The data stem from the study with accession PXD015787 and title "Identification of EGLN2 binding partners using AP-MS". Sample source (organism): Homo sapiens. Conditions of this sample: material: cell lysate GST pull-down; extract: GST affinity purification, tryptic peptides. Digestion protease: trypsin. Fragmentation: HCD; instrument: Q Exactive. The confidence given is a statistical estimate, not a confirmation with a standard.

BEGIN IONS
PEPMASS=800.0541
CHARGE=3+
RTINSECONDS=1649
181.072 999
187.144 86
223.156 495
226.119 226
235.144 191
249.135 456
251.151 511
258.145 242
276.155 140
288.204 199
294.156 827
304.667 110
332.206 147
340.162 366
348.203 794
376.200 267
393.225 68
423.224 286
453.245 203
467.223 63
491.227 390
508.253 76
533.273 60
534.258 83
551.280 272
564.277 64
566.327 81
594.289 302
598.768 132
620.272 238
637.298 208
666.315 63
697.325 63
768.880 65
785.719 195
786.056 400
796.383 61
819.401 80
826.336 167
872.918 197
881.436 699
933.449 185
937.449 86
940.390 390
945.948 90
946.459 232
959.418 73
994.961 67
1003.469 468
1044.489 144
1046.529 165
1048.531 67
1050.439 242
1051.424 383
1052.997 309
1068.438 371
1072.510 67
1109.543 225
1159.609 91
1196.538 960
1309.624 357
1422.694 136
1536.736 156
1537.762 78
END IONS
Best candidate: [Carbamyl]-HLVDEPQNLIKQNC[Carbamidomethyl]DQFEK
Assignment confidence: fairly high, 90%
Chemical formula: C102H160N30O35S
Precursor error: +0.9 ppm
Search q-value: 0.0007
From protein: Albumin (ALB, P02769)
Location: 402-420
Observed mass: 2397.140 Da
Residues the ladder does not order: P6-Q7, E18-K19
Assignments:
181.072  b1
226.119  internal PQ
258.145  y2-H2O
276.155  y2
294.156  b2
340.162  internal PQN
393.225  b3
423.224  y3
453.245  internal PQNL
508.253  b4
533.273  y4-H2O
534.258  y4-NH3
551.280  y4
566.327  internal PQNLI
598.768  y9++
637.298  b5
666.315  y5
768.880  y12++
826.336  y6
872.918  y14-NH3++
881.436  y14++
937.449  y15-NH3++
940.390  y7
945.948  y15++
959.418  b8-NH3
994.961  y16-NH3++
1003.469  y16++
1044.489  y17-NH3++
1050.439  y8-H2O
1051.424  y8-NH3
1052.997  y17++
1068.438  y8
1072.510  b9-NH3
1109.543  y18++
1196.538  y9
1309.624  y10
1422.694  y11
1536.736  y12